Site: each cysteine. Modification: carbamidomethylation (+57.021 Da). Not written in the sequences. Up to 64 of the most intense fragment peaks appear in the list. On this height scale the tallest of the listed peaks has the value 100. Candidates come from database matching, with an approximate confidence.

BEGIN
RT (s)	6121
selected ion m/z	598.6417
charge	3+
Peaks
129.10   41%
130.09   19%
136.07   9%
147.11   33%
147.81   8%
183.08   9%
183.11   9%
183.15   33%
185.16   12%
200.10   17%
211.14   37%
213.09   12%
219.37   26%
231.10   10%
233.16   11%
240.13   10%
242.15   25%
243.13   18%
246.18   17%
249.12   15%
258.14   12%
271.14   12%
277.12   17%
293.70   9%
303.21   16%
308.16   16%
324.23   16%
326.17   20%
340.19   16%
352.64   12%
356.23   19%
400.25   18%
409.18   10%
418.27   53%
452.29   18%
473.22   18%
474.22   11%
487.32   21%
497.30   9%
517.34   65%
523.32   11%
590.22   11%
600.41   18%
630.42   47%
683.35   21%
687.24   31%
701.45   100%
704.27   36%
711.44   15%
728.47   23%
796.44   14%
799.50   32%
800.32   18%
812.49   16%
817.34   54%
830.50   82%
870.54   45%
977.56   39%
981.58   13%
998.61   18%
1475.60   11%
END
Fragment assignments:
129.10 y1-H2O
130.09 y1-NH3
147.11 y1
240.13 internal VGT-H2O
249.12 internal FE-CO
258.14 internal VGT
277.12 internal FE
352.64 b6^2
400.25 y4-H2O
409.18 b7^2
418.27 y4
474.22 internal KCAN
517.34 y5
590.22 b5
630.42 y6
687.24 b6-NH3
701.45 y7
704.27 b6
800.32 b7-NH3
812.49 y8-H2O
817.34 b7
830.50 y8
977.56 y9
Proposed peptides:
1. DDKCANLFEALVGTLK | high, 99%
Mods: only the fixed ones
Chemical formula: C78H128N20O26S
Monoisotopic mass: 1792.9029 Da
Bonds covered: 9 of 15
Source protein: Costars family protein ABRACL (ABRACL, Q9P1F3)
Species: Homo sapiens
Residues whose order the peaks leave open: D1-A5, G13-L15

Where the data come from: Taxonomy: Homo sapiens. Sample conditions: material: medulla oblongata; clinical group: normal. Digest: trypsin. The peptide ions were fragmented by HCD; the mass spectrometer was Q Exactive HF.